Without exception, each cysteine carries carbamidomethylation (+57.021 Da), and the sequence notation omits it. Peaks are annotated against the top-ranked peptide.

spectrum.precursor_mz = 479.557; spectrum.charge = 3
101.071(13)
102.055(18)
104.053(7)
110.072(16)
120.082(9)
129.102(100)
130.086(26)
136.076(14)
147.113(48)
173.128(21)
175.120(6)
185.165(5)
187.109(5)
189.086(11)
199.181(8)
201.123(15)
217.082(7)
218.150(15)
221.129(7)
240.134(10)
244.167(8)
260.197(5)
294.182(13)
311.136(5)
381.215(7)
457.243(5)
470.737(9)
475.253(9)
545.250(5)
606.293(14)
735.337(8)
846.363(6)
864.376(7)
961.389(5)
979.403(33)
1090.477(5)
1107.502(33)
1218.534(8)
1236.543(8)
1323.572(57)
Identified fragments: Imm-Q 101.071, Imm-E 102.055, Imm-M 104.053, y1-H2O 129.102, y1-NH3 130.086, y1 147.113, a2 173.128, SE-CO internal 189.086, b2 201.123, SE internal 217.082, y2 218.150, y4-H2O 457.243, y4 475.253, y9-H2O^2 545.250, y5 606.293, y6 735.337, y7-H2O 846.363, y7 864.376, y8-H2O 961.389, y8 979.403, y9-NH3 1090.477, y9 1107.502, y10-H2O 1218.534, y10 1236.543, y11 1323.572
Ranked matches:
1. LSEKDEEMEQAK (near certain, 99%)
Modifications: none
Explained intensity: 79%
Bond coverage: 10 of 11

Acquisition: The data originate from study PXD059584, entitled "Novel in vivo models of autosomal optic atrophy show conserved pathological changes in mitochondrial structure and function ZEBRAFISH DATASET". Sample organism: Danio rerio. 25 larval heads lysed in LYSE buffer with beads and sonication; iST kit (PreOmics) digestion; C18 nano-LC (Ultimate 3000 RSLCnano) on Q Exactive, HCD; MaxQuant label-free quantification. Digestion of the proteins employed trypsin. Instrument of acquisition: Q Exactive. Where isotope peaks gave a fragment's charge, it was converted to its singly charged m/z.